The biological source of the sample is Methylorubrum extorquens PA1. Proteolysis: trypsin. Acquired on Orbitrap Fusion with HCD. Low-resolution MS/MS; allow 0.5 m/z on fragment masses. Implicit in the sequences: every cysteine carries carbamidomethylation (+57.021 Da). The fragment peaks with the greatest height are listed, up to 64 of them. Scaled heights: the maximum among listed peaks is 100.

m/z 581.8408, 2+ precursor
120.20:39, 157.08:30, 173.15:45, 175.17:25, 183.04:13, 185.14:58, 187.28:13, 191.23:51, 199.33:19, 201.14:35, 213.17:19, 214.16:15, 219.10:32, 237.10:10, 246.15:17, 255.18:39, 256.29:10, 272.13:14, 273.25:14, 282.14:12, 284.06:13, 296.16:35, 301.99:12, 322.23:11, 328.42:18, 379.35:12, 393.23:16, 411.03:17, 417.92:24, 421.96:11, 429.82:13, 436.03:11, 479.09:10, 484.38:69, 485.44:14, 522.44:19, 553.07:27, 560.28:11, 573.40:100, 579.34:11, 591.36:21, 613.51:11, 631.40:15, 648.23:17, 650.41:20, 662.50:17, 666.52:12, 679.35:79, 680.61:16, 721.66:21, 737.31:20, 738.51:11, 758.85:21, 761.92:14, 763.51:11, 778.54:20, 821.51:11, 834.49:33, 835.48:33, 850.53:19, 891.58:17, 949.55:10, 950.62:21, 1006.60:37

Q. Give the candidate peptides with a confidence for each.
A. RLFFDVIPR
Confidence: firm, 98%

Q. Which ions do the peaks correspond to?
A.
120.20	imm. F
157.08	y1-H2O
175.17	y1
255.18	y2-NH3
272.13	y2
484.38	y4
485.44	y4 iso1
679.35	b5
778.54	b6
891.58	b7
1006.60	y8

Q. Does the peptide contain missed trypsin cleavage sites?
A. 1, located after R1.